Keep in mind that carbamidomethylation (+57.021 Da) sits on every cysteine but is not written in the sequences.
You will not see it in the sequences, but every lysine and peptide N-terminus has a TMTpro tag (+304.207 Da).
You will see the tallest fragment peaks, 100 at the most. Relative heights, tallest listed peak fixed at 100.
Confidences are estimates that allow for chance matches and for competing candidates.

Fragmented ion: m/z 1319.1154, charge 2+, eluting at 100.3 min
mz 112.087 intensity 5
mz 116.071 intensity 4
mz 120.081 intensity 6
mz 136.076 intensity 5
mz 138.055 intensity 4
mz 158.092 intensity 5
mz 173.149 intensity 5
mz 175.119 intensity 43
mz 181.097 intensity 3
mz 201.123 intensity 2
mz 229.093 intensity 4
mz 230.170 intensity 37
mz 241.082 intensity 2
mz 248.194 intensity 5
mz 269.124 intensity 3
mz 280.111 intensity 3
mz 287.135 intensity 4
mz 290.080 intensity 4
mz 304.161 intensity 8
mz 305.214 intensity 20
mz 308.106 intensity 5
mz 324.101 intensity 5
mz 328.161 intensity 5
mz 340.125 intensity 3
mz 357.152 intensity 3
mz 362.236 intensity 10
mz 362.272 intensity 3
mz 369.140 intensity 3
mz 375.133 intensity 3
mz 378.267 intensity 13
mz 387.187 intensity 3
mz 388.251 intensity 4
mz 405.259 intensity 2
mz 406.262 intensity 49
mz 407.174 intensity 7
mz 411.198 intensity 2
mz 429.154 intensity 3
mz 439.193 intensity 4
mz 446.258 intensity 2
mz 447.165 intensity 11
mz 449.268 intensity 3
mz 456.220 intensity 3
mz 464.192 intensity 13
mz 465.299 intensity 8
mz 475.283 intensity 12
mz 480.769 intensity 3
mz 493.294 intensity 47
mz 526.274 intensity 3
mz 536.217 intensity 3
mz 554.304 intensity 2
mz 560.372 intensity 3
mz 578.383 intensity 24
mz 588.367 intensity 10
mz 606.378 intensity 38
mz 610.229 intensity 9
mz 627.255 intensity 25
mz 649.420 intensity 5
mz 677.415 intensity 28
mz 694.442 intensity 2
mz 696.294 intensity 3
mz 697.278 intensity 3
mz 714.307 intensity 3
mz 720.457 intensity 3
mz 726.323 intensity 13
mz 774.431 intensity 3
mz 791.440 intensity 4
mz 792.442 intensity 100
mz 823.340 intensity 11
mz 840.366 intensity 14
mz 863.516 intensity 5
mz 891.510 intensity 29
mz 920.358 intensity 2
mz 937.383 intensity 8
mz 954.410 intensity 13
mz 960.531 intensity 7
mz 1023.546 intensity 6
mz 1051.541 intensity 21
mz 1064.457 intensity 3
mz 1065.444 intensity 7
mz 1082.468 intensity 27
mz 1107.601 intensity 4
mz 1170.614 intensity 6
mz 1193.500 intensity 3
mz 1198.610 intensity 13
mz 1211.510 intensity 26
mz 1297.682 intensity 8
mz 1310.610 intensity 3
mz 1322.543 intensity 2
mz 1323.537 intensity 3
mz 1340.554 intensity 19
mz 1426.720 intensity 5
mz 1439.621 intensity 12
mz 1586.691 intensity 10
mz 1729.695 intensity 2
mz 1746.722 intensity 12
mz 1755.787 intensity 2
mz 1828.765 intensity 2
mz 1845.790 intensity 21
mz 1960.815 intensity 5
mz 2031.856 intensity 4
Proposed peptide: TSLADVCFVEEQNNVYCER - 0.99
Elemental formula: C105[13C]7H174N28[15N]2O39S2 | Calculated mass: 2636.2171 Da | Bonds covered: 18 of 18 | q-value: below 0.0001 | Protein match: LIM domain-binding protein 3 (LDB3, O75112) | Position in protein: 582-600 | Measured neutral mass: 2636.216 Da | Stretches of unproven order: none
What each peak is:
| m/z | ion |
|---|---|
| 175.12 | y1 |
| 304.16 | y2 |
| 464.19 | y3 |
| 627.26 | y4 |
| 726.32 | y5 |
| 840.37 | y6 |
| 954.41 | y7 |
| 1082.47 | y8 |
| 1211.51 | y9 |
| 1340.55 | y10 |
| 1439.62 | y11 |
| 1586.69 | y12 |
| 1746.72 | y13 |
| 1845.79 | y14 |
| 1960.82 | y15 |
| 2031.86 | y16 |
| 406.26 | b1 |
| 493.29 | b2 |
| 606.38 | b3 |
| 677.42 | b4 |
| 792.44 | b5 |
| 891.51 | b6 |
| 1051.54 | b7 |
| 1198.61 | b8 |
| 1297.68 | b9 |
| 1426.72 | b10 |
| 158.09 | y1-NH3 |
| 287.14 | y2-NH3 |
| 447.17 | y3-NH3 |
| 610.23 | y4-NH3 |
| 823.34 | y6-NH3 |
| 937.38 | y7-NH3 |
| 1064.46 | y8-H2O |
| 1065.44 | y8-NH3 |
| 1193.50 | y9-H2O |
| 1322.54 | y10-H2O |
| 1323.54 | y10-NH3 |
| 1729.70 | y13-NH3 |
| 1828.77 | y14-NH3 |
| 475.28 | b2-H2O |
| 588.37 | b3-H2O |
| 774.43 | b5-H2O |
| 378.27 | a1 |
| 465.30 | a2 |
| 578.38 | a3 |
| 649.42 | a4 |
| 863.52 | a6 |
| 1023.55 | a7 |
| 1170.61 | a8 |
| 1310.61 | p-NH3++ |
| 201.12 | internal-SL |
| 229.09 | internal-NN |
| 280.11 | internal-CF-CO |
| 290.08 | internal-CE |
| 308.11 | internal-CF |
| 324.10 | internal-YC |
| 328.16 | internal-NNV |
| 357.15 | internal-QNN |
| 375.13 | internal-DVC |
| 387.19 | internal-SLAD |
| 407.17 | internal-VCF |
| 456.22 | internal-QNNV |
| 536.22 | internal-CFVE |
| 112.09 | immonium R-NH3 |
| 120.08 | immonium F |
| 136.08 | immonium Y |
| 305.21 | whole tag |

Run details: Sample source (organism): Homo sapiens. The study asks how a gain-of-function mutation in the ubiquitin ligase adaptor KLHL24 causes heart failure. It compares patient-derived induced pluripotent stem cell cardiomyocytes carrying the mutation with gene-repaired isogenic controls by TMT proteomics, and patient left ventricle tissue with control tissue by label-free proteomics. The proteins had been digested by trypsin. Tandem mass spectra were obtained on Orbitrap Exploris 480 by means of HCD fragmentation.